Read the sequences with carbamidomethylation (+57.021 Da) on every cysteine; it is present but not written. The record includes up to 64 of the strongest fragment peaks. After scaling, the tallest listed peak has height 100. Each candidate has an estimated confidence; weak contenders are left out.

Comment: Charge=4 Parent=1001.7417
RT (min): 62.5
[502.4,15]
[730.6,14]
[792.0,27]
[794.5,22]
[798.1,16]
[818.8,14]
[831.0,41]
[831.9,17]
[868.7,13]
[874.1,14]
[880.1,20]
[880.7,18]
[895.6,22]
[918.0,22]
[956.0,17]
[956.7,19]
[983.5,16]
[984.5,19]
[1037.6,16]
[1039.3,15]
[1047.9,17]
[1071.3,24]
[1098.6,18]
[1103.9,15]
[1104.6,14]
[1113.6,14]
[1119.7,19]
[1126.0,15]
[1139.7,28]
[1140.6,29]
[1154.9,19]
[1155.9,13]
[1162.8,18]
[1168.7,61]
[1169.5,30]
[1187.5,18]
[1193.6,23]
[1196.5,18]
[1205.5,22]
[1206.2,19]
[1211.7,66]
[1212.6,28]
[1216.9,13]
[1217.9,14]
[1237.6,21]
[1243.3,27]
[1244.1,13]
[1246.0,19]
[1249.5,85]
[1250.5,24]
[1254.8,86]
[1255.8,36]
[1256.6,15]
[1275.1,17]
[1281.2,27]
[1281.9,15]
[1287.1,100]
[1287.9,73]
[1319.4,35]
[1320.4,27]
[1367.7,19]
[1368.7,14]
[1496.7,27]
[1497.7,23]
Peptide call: LHAYDQHLNMILGEVEETLTTVEIDDETYEEIIK (confidence 90%)
Modifications: none; Chemical formula: C176H275N41O63S; Theoretical neutral mass: 4002.9296 Da; Mass error: +2.0 ppm; Explained intensity: 39%; Bonds covered: 11 of 33; Protein match: Sm domain-containing protein (CHLRE_16g662300v5, A8J8R7); Position in protein: 39-72; Observed mass: 4002.938 Da; Residues whose order the peaks leave open: L1-E14, V15-T18, L19-T20, T21-V22, I24-D25, D26-E27, Y29-E30
Labelled peaks:
[502.4,15] y4
[730.6,14] unknown
[792.0,27] unknown
[794.5,22] y6
[798.1,16] unknown
[818.8,14] b14++
[831.0,41] unknown
[831.9,17] unknown
[868.7,13] unknown
[874.1,14] unknown
[880.1,20] b23+++
[880.7,18] unknown
[895.6,22] y7
[918.0,22] unknown
[956.0,17] unknown
[956.7,19] unknown
[983.5,16] unknown
[984.5,19] unknown
[1037.6,16] unknown
[1039.3,15] unknown
[1047.9,17] b18++
[1071.3,24] y18++ or b28+++
[1098.6,18] unknown
[1103.9,15] unknown
[1104.6,14] unknown
[1113.6,14] unknown
[1119.7,19] unknown
[1126.0,15] unknown
[1139.7,28] y9
[1140.6,29] unknown
[1154.9,19] b20++
[1155.9,13] unknown
[1162.8,18] unknown
[1168.7,61] b30+++
[1169.5,30] unknown
[1187.5,18] unknown
[1193.6,23] unknown
[1196.5,18] unknown
[1205.5,22] unknown
[1206.2,19] unknown
[1211.7,66] b31+++
[1212.6,28] unknown
[1216.9,13] unknown
[1217.9,14] unknown
[1237.6,21] y10-NH3
[1243.3,27] unknown
[1244.1,13] unknown
[1246.0,19] unknown
[1249.5,85] unknown
[1250.5,24] unknown
[1254.8,86] b22++ or y10
[1255.8,36] unknown
[1256.6,15] unknown
[1275.1,17] unknown
[1281.2,27] unknown
[1281.9,15] unknown
[1287.1,100] b33+++
[1287.9,73] unknown
[1319.4,35] b23++
[1320.4,27] unknown
[1367.7,19] y11
[1368.7,14] y11 isotope
[1496.7,27] y12
[1497.7,23] y12 isotope

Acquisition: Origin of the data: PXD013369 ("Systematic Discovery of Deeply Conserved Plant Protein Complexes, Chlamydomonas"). Source organism: Chlamydomonas reinhardtii. Conditions of this sample: run type: fraction series; material: whole cells; fraction: 50. Proteins were subjected to digestion with trypsin. Fragmentation = CID. Fragment masses are of low resolution, good to about 0.5 m/z.